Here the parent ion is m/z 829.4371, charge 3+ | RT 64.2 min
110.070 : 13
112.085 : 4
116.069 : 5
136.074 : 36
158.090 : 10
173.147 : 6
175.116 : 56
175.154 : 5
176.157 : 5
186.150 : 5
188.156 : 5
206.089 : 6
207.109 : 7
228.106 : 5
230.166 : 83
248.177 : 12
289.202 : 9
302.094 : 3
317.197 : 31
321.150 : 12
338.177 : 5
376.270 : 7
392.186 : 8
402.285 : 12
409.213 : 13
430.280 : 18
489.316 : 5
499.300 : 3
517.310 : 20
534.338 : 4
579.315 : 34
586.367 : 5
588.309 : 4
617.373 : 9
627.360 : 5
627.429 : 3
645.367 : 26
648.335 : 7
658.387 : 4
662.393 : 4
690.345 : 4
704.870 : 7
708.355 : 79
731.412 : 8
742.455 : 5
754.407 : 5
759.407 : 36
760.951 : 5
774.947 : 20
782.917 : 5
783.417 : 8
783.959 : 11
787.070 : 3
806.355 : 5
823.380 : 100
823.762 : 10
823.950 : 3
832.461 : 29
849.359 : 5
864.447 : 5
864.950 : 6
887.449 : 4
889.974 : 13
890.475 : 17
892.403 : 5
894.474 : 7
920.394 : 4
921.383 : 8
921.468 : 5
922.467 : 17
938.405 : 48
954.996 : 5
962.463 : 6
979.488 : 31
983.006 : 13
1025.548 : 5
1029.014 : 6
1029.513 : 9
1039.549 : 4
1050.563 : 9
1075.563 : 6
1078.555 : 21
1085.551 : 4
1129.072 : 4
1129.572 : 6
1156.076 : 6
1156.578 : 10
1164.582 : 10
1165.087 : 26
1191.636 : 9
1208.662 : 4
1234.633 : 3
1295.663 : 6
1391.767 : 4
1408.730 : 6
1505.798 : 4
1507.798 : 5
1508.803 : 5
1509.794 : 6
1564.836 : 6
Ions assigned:
imm(R-NH3): 112.085
imm(Y): 136.074
y1-NH3: 158.090
y1: 175.116
tag ion: 230.166
a1: 289.202
DEG internal: 302.094
b1: 317.197
y2-NH3: 321.150
y2: 338.177
y3-NH3: 392.186
a2: 402.285
y3: 409.213
b2: 430.280
a3: 489.316
b3-H2O: 499.300
b3: 517.310
y5: 579.315
LK[TMT6plex]N[Deamidated] internal: 586.367
K[TMT6plex]N[Deamidated]D internal: 588.309
a4: 617.373
b4-H2O: 627.360
GVLK[TMT6plex] internal: 627.429
b4: 645.367
y9^2+: 648.335
y6-H2O: 690.345
y10^2+: 704.870
y6: 708.355
a5: 731.412
y11^2+: 754.407
b5: 759.407
b10^2+: 774.947
y12^2+: 782.917
y12^2+ isotope: 783.417
y7-NH3: 806.355
y7: 823.380
precursor-NH3^3+: 823.762
b11-NH3^2+: 823.950
b11^2+: 832.461
y13^2+: 864.447
y13^2+ isotope: 864.950
b12^2+: 889.974
b12^2+ isotope: 890.475
a6: 894.474
y8-H2O: 920.394
y8-NH3: 921.383
y14^2+: 921.468
b6: 922.467
y8: 938.405
b7-NH3: 962.463
b7: 979.488
b14^2+: 983.006
y16^2+: 1029.014
y16^2+ isotope: 1029.513
b15^2+: 1039.549
a8: 1050.563
b8: 1078.555
y17^2+: 1085.551
b9: 1191.636
y9: 1295.663
y10: 1408.730
y11: 1507.798
y11 isotope: 1508.803
y11 2nd isotope: 1509.794
y12: 1564.836
Match: [TMT6plex]-SLSQNYGVLK[TMT6plex]N[Deamidated]DEGIAYR
Confidence in the match: near certain, 99%
Could also be: none in contention
Modified residues: a TMT 6/10/11-plex tag on the N-terminus, a TMT 6/10/11-plex tag on K10 and deamidation on N11; Molecular formula: C104[13C]8H178N26[15N]2O35; Theoretical neutral mass: 2485.3218 Da; Precursor mass error: -13.0 ppm; Bond coverage: 17 of 17; Protein match: Peroxiredoxin-2 (Prdx2, Q61171); Protein's organism: Mus musculus; Precursor neutral mass: 2485.289 Da; Residues the ladder does not order: none

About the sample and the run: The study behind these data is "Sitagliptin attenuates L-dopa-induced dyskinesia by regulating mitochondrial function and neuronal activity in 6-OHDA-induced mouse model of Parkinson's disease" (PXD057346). The sample under study is from Mus musculus. Proteins were digested with trypsin. Precursors were fragmented using HCD; instrument: Orbitrap Exploris 240.